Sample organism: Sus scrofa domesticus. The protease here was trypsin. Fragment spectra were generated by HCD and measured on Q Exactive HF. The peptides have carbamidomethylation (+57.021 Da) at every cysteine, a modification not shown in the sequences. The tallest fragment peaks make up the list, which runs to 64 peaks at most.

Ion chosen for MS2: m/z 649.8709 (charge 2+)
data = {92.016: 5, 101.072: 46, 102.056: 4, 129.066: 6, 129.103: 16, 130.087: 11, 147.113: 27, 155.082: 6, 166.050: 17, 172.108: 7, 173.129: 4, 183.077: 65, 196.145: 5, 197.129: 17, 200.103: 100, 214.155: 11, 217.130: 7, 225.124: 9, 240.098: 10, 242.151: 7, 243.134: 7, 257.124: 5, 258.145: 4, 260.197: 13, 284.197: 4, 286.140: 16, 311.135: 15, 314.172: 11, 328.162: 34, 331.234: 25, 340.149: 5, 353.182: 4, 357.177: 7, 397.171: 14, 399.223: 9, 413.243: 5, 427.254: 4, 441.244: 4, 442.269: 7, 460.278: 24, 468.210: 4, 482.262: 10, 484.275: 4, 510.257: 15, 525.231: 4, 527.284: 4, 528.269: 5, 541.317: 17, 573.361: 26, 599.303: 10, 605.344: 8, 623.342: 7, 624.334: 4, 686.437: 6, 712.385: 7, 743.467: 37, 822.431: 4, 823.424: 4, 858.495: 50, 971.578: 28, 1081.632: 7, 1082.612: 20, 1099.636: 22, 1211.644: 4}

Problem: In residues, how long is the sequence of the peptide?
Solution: Residue count: 12.

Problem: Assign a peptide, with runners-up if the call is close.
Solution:
#1 AQQLDGLLEALK, 99%

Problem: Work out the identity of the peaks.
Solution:
  200.103 b2
  183.077 b2-NH3
  858.495 y8
  101.072 Q immonium
  743.467 y7
  328.162 b3
  971.578 y9
  147.113 y1
  573.361 y5
  331.234 y3
  460.278 y4
  1099.636 y10
  1082.612 y10-NH3
  541.317 y10-H2O++
  286.140 internal-LDG
  129.103 y1-H2O
  311.135 b3-NH3
  260.197 y2
  130.087 y1-NH3
  214.155 internal-QL-CO
  314.172 internal-LEA
  225.124 internal-LE-H2O
  399.223 internal-LDGL
  605.344 y11-H2O++
  243.134 internal-LE
  172.108 a2
  242.151 internal-QL
  1081.632 y10-H2O
  357.177 internal-QLD
  442.269 y4-H2O
  257.124 internal-QQ
  413.243 internal-GLLE
  441.244 b4
  284.197 internal-GLL
  102.056 E immonium
  822.431 b8-NH3
  427.254 internal-LLEA

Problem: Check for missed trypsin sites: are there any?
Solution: Missed sites: 0.